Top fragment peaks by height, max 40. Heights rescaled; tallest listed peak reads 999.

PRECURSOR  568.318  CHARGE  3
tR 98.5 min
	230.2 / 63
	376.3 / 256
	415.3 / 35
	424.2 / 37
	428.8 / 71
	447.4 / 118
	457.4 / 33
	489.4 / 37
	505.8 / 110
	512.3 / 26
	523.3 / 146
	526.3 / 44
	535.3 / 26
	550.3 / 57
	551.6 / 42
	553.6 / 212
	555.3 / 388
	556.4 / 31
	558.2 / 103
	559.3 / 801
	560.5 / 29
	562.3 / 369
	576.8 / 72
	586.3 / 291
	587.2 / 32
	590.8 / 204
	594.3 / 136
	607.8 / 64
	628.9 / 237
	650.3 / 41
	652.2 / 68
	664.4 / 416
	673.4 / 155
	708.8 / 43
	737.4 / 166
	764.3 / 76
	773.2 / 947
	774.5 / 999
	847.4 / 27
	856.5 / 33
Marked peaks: 376.3 y1 +K[TMT6plex], 523.3 y2 +F, 559.3 y8(2+), 708.8 y11(2+) +LGE, 457.4 b3 +[TMT6plex]-GLG, 586.3 b4 +E, 590.8 b10(2+), 664.4 b11(2+) +F, 562.3 precursor-18(3+), 587.2 b4 M+1
Rank 1: [TMT6plex]-GLGEISAATEFK[TMT6plex], carrying a sodium ion in place of a proton (+21.982 Da) at an undetermined site
Estimated probability: 0.85
Could also be: none close

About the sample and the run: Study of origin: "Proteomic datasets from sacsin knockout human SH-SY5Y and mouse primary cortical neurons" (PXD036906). Species: Mus musculus. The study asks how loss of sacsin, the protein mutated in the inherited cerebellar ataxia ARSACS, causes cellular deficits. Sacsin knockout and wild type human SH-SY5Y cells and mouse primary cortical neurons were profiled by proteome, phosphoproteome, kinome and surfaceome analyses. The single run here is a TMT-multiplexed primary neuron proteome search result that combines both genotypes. Enzyme used for proteolysis: trypsin. The peptide ions were fragmented by CID. Expect fragment mass errors of up to 0.5 m/z.